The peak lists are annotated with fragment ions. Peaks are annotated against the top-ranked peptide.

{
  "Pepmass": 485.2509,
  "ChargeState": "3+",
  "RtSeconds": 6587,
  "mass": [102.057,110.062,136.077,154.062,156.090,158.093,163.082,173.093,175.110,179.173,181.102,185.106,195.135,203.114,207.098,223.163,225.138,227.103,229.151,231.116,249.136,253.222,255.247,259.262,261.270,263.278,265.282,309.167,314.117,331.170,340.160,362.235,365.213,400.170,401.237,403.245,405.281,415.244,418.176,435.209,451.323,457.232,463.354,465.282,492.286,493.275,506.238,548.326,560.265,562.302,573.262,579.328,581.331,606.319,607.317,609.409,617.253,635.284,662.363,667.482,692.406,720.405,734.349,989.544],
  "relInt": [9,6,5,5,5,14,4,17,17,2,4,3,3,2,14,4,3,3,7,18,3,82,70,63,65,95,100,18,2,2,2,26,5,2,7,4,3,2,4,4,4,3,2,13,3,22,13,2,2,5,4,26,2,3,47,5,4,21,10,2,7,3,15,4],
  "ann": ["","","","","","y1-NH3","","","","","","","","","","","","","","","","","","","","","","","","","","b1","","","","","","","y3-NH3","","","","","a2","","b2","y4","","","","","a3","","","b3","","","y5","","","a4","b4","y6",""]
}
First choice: (tmtpro)-GMNIVEAMER, 99%
Molecular formula: C54[13C]7H105N15[15N]2O19S2
Bonds covered: 6 of 9
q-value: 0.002
Observed mass: 1452.731 Da
Cleavage: one end was not made by the enzyme
Order not shown by the fragments: A7-R10

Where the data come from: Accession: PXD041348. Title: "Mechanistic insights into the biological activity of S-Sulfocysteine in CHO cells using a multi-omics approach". Biological source: Cricetulus griseus. Sample details: run type: fraction series; strain: CHO-K1 GS; material: cells; extract: tryptic peptides, high pH reversed-phase fraction; fraction: fraction 2. Proteins were proteolysed with trypsin. Analysis was carried out on timsTOF Pro.